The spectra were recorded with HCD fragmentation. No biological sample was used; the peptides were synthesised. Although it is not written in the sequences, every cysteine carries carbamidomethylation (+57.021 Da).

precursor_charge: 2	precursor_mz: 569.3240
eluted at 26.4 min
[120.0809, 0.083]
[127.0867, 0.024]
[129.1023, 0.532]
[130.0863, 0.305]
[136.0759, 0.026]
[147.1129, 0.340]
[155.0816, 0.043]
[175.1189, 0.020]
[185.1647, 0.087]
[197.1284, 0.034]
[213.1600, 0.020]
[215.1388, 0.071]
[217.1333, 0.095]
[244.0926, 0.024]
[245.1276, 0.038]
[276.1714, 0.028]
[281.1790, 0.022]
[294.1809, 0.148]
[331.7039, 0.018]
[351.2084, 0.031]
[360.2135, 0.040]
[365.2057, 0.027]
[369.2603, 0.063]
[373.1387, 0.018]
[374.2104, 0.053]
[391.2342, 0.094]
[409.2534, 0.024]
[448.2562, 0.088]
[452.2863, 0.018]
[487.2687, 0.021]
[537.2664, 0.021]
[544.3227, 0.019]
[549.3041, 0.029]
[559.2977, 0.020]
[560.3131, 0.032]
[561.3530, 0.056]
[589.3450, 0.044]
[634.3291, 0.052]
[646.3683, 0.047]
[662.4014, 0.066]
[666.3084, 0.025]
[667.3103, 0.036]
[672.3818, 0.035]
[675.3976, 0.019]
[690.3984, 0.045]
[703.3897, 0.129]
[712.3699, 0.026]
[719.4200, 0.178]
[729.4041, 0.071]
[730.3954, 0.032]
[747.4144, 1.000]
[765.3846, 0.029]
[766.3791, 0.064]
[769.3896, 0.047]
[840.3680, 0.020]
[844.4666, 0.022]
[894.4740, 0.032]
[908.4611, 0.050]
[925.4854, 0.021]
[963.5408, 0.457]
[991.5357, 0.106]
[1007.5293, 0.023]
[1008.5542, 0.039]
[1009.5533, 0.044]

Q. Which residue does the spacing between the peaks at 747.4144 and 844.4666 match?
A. Between the peaks lies a gap of 97.0522, matching proline (P), for which the residue mass is 97.0528.

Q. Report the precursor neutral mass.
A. The expression (m/z − 1.00728) × 2 evaluates to 1136.633 Da.

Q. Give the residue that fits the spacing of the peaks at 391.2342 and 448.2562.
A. Observed 57.0220, residue mass 57.0215, matched to glycine (G).

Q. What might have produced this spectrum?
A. LVRGYTGPFK
Confidence: 0.99

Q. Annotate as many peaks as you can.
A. imm(F) = 120.0809, internal GP-CO = 127.0867, y1-H2O = 129.1023, y1-NH3 = 130.0863, imm(Y) = 136.0759, y1 = 147.1129, internal GP = 155.0816, a2 = 185.1647, b2 = 213.1600, internal PF-CO = 217.1333, internal PF = 245.1276, y2-H2O = 276.1714, y2 = 294.1809, b7-H2O²⁺ = 365.2057, b3 = 369.2603, b7²⁺ = 374.2104, y3 = 391.2342, b4-NH3 = 409.2534, y4 = 448.2562, b9-H2O²⁺ = 487.2687, y5 = 549.3041, a5 = 561.3530, b5 = 589.3450, a6 = 662.4014, b6-H2O = 672.3818, b6 = 690.3984, y6 = 712.3699, a7 = 719.4200, b7-H2O = 729.4041, b7-NH3 = 730.3954, b7 = 747.4144, y7 = 769.3896, b8 = 844.4666, y8-NH3 = 908.4611, y8 = 925.4854, a9 = 963.5408, b9 = 991.5357, y9-NH3 = 1007.5293

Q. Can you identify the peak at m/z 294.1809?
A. m/z 294.1809 is y2: the last 2 residues (FK), charge 1+.

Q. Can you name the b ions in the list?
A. b2, b3, b5, b6, b7, b8 and b9.

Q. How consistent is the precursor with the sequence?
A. The calculated m/z comes out at 569.3244, for an error of -0.7 ppm.